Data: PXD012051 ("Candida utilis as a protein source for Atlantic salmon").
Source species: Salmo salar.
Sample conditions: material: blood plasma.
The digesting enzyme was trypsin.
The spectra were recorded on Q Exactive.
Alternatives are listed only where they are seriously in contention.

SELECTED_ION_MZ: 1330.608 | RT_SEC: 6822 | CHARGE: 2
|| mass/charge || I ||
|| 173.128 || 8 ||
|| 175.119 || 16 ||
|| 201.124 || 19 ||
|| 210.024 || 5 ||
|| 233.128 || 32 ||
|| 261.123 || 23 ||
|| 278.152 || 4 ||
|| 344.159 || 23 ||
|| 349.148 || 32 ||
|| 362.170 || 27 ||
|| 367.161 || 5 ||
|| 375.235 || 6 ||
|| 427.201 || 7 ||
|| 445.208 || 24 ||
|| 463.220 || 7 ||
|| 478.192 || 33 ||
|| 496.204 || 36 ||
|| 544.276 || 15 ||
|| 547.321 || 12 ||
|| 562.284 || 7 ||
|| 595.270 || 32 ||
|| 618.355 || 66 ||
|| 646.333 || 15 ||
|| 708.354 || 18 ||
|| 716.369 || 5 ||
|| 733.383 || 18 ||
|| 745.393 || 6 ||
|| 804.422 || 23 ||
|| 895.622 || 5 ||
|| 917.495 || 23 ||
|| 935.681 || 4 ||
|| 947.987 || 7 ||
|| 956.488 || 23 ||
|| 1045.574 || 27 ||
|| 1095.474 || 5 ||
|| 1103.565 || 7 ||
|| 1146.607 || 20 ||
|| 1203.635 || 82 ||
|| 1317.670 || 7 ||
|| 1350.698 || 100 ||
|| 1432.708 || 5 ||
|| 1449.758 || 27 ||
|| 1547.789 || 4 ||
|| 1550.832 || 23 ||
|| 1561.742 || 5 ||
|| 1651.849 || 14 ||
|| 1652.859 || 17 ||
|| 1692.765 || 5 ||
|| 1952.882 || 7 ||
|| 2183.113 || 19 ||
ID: [Gln->pyro-Glu]-QGPTEVLMEMEDWSGNKVHAQYK
ID confidence: 0.90
Mods: cyclisation to pyroglutamate on the N-terminus
Calculated mass: 2659.2047 Da
Share of listed intensity explained: 22%
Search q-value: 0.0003
Neutral mass: 2659.201 Da
Residues the ladder does not order: Q1-T4, M8-E9, W13-K17, H19-K23
Labelled peaks: 349.15: b4-H2O | 367.16: b4 | 478.19: b5-H2O | 496.20: b5 | 595.27: b6 | 646.33: y5 | 708.35: b7 | 745.39: y6 | 1317.67: y11 | 1432.71: y12 | 1561.74: y13 | 1692.77: y14 | 1952.88: y16